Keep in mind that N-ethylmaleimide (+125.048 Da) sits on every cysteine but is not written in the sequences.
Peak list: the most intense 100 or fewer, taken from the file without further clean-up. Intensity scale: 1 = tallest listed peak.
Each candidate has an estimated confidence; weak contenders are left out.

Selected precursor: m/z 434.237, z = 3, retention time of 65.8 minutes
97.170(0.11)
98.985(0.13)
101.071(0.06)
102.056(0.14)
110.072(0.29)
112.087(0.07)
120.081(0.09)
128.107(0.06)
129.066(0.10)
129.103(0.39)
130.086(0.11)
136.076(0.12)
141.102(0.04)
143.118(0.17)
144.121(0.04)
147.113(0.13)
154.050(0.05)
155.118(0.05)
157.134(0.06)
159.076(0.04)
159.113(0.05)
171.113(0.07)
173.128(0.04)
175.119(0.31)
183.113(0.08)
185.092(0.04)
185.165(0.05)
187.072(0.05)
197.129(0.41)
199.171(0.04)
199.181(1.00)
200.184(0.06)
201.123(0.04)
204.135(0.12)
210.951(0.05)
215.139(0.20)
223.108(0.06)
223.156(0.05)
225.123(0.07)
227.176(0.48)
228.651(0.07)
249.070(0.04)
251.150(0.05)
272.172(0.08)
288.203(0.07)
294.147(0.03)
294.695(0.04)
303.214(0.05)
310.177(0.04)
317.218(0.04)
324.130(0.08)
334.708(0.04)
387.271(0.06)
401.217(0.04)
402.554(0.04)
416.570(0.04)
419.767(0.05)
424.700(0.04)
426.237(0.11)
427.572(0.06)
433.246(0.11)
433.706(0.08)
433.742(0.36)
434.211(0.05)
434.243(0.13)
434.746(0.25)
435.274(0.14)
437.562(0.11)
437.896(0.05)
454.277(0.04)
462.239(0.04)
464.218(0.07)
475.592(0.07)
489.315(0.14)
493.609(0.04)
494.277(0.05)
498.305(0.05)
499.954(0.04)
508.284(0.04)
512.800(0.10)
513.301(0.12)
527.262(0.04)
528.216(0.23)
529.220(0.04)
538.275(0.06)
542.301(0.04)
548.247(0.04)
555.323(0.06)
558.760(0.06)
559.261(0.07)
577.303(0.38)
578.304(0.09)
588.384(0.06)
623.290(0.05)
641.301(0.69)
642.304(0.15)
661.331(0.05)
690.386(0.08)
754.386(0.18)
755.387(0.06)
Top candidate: EFGEHLVSVKR, highly likely
PTMs: none | Chemical formula: C58H93N17O17 | Explained intensity: 14% | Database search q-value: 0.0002 | Protein match: RE60544p (cher, Q6NN54) | Location: 207-217 | Organism: Drosophila melanogaster | Precursor neutral mass: 1299.689 Da | Order taken from the database: E1-F2, G3-E4, H5-L6, S8-V9
Annotated peaks:
  102.056 a_1
  110.072 imm. H
  112.087 imm. R-17
  120.081 imm. F
  175.119 y_1
  294.695 y_5(2+)
  303.214 y_2
  419.767 y_7(2+)
  434.243 parent(3+)
  489.315 y_4
  512.800 y_9(2+)
  513.301 y_9(2+) 13C
  588.384 y_5

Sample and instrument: The analysed material came from Drosophila melanogaster. Recorded for this sample: strain: S2R+; material: cells; genotype: control knockdown (lacZ dsRNA). Protease used: trypsin. Tandem mass spectra were obtained on Q Exactive Plus by means of HCD fragmentation.